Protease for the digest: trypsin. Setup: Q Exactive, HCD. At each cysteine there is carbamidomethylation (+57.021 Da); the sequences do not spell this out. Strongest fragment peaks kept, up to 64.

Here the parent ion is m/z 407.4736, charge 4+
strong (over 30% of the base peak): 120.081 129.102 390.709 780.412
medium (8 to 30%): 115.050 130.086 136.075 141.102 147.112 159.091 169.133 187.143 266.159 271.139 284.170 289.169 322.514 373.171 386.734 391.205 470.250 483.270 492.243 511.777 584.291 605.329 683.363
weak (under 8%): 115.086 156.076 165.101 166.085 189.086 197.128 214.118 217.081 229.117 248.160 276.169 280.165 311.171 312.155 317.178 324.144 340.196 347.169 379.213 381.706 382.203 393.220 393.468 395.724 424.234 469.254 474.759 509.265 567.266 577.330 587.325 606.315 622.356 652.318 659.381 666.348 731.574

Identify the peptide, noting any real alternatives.
FKDTIK[GG]PVNWHK [high]

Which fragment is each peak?
F immonium 120.081, y1-H2O 129.102, y6 2+ 390.709, y6 780.412, y4 584.291, int. PV-CO 169.133, y1 147.112, y2 284.170, b4 492.243, y1-NH3 130.086, y3 470.250, y5 683.363, b5 605.329, y7 2+ 511.777, y2-H2O 266.159, W immonium 159.091, int. PVN 311.171, y4-NH3 567.266, int. PV 197.128, b2 276.169, int. WH 324.144, int. DT 217.081, y8 3+ 379.213, int. VN 214.118, int. K[GG]P 340.196, int. DT-CO 189.086, a5 577.330, b6 2+ 424.234

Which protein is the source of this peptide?
Cell cycle control protein 50A (Tmem30a, Q8VEK0), residues 229 to 240.